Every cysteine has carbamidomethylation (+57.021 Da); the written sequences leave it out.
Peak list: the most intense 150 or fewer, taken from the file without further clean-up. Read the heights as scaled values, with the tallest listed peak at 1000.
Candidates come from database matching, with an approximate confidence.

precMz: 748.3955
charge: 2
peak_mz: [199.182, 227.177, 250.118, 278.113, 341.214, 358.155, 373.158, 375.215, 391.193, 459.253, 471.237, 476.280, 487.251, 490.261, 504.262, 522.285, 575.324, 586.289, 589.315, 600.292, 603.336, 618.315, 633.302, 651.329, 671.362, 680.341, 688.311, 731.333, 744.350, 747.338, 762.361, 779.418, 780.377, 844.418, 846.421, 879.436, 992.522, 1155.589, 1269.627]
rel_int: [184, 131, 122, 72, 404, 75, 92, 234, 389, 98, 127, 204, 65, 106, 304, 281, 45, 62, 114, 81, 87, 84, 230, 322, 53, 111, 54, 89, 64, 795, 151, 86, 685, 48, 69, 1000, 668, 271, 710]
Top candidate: LINYLVEEFK[+100.0160]K (moderate, 70%); alternatively LINYLVEEFKK[+100.0160] (very low, 15%)
Neutral mass: 1494.776 Da
Identified fragments (top candidate): y2+ 375.215; y3+ 522.285; y4+ 651.329; y5+ 780.377; y6+ 879.436; y7+ 992.522; y8+ 1155.589; y9+ 1269.627; b2+ 227.177; b3+ 341.214; b4+ 504.262; y4-H2O+ 633.302; y5-H2O+ 762.361; b4-NH3+ 487.251; a2+ 199.182; a4+ 476.280; int. NY-CO 250.118; int. NY 278.113; int. VEE 358.155; int. INY 391.193; int. LVEE 471.237; int. NYLV 490.261

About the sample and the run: The proteins underwent trypsin digestion.